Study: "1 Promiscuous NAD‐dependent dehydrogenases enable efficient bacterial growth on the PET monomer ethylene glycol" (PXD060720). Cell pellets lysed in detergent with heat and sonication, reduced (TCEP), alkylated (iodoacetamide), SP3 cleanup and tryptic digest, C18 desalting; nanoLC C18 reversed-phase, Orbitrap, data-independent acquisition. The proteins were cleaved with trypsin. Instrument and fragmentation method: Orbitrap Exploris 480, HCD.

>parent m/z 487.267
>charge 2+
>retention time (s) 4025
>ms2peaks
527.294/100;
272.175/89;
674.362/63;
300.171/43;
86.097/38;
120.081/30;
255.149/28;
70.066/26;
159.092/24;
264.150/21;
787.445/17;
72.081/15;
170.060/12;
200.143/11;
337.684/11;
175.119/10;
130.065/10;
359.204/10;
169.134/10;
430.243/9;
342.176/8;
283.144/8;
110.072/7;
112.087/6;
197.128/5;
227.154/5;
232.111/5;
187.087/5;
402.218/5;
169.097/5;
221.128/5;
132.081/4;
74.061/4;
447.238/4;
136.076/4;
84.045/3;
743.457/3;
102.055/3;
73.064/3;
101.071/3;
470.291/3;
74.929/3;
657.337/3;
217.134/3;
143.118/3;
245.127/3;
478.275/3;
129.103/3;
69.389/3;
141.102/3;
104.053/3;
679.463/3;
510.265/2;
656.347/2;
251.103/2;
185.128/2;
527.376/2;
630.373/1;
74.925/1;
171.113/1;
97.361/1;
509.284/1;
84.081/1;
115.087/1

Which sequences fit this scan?
WLFPAPSR, probability 0.99

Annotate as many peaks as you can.
| m/z | ion |
|---|---|
| 70.066 | imm P |
| 86.097 | imm L/I |
| 112.087 | imm R-NH3 |
| 120.081 | imm F |
| 141.102 | internal PA-CO |
| 159.092 | imm W |
| 169.097 | internal PA |
| 175.119 | y1 |
| 245.127 | y2-NH3 |
| 264.150 | y5(2+) |
| 272.175 | a2 |
| 300.171 | b2 |
| 337.684 | y6(2+) |
| 342.176 | y3-NH3 |
| 359.204 | y3 |
| 430.243 | y4 |
| 447.238 | b3 |
| 509.284 | y5-H2O |
| 510.265 | y5-NH3 |
| 527.294 | y5 |
| 656.347 | y6-H2O |
| 657.337 | y6-NH3 |
| 674.362 | y6 |
| 787.445 | y7 |

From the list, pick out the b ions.
b2 and b3.